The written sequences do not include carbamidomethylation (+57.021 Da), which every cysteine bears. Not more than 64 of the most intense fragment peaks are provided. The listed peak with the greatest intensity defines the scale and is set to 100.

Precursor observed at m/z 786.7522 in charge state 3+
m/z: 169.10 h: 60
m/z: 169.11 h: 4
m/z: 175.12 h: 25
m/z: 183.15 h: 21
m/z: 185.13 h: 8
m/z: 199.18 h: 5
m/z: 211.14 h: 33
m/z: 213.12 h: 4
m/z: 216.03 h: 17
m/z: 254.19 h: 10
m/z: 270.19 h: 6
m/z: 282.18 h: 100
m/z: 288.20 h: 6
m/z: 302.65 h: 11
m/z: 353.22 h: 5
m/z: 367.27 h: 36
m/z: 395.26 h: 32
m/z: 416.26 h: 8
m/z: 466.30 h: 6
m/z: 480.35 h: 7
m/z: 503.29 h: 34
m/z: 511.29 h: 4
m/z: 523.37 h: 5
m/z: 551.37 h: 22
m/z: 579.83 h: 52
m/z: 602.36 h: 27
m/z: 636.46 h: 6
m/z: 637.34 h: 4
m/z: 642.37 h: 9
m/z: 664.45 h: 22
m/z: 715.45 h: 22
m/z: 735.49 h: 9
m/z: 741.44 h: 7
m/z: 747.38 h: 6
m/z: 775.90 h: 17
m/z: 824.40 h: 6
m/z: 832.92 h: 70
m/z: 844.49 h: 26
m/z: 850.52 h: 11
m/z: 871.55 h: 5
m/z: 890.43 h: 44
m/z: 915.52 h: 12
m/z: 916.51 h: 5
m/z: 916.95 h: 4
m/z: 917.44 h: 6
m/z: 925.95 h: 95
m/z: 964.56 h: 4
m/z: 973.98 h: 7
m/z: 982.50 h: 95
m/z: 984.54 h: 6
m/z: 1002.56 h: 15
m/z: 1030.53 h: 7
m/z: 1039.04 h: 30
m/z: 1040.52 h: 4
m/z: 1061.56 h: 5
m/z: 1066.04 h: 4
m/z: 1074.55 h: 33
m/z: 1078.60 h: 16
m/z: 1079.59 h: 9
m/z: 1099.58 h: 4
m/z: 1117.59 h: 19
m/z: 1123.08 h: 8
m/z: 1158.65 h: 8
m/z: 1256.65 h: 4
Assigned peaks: nothing assigned
Best hit: no confident match
Observed mass: 2357.235 Da

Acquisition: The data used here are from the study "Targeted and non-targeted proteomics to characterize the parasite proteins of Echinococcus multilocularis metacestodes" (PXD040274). Taxonomy: Echinococcus multilocularis. Sample conditions: material: metacestode vesicle tissue; method: nanoLC C18, Q Exactive, data-dependent label-free. Digest: trypsin. Fragmentation method: HCD.